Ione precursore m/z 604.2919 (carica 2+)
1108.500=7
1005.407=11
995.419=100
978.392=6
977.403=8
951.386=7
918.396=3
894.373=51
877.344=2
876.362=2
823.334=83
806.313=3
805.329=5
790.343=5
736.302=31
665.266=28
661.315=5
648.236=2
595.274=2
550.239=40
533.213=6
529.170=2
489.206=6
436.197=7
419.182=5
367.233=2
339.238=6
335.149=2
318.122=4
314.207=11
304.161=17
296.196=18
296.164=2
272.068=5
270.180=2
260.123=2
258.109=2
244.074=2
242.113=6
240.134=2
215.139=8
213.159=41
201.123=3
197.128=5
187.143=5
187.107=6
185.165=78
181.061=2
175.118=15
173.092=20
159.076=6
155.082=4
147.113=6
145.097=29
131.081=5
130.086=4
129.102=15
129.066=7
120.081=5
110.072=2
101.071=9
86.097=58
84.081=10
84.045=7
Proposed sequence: VLTASADNTC[+57.0215]R [0.99]
PTMs: carbamidomethylation on C10; Formula: C47H82N16O19S; Monoisotopic mass: 1206.5663 Da; Share of listed intensity explained: 82%; Backbone bonds with an ion: 10 of 10; Precursor neutral mass: 1206.569 Da; Residues the ladder does not order: none
Peaks accounted for:
1108.500=7 y10
1005.407=11 ?
995.419=100 y9
978.392=6 y9-NH3
977.403=8 y9-H2O
951.386=7 ?
918.396=3 ?
894.373=51 y8
877.344=2 y8-NH3
876.362=2 y8-H2O
823.334=83 y7
806.313=3 y7-NH3
805.329=5 y7-H2O
790.343=5 ?
736.302=31 y6
665.266=28 y5
661.315=5 ?
648.236=2 y5-NH3
595.274=2 ?
550.239=40 y4
533.213=6 y4-NH3
529.170=2 ?
489.206=6 y9-H2O^2
436.197=7 y3
419.182=5 ?
367.233=2 b4-H2O
339.238=6 ?
335.149=2 y2
318.122=4 y2-NH3
314.207=11 b3
304.161=17 ?
296.196=18 b3-H2O
296.164=2 ?
272.068=5 ?
270.180=2 ?
260.123=2 int. TAS
258.109=2 ?
244.074=2 ?
242.113=6 int. TAS-H2O
240.134=2 ?
215.139=8 int. LT
213.159=41 b2
201.123=3 ?
197.128=5 int. LT-H2O
187.143=5 int. LT-CO
187.107=6 ?
185.165=78 a2
181.061=2 ?
175.118=15 y1
173.092=20 int. TA
159.076=6 int. AS
155.082=4 int. TA-H2O
147.113=6 ?
145.097=29 int. TA-CO
131.081=5 int. AS-CO
130.086=4 ?
129.102=15 ?
129.066=7 ?
120.081=5 ?
110.072=2 ?
101.071=9 ?
86.097=58 imm(L/I)
84.081=10 ?
84.045=7 ?

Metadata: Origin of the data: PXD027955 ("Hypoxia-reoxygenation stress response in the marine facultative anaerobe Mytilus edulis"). Species: Mytilus edulis. Experimental condition: material: digestive gland mitochondria; extract: phosphoprotein enrichment; treatment: normoxic control. Proteins were cut into peptides with trypsin. Instrument | Q Exactive.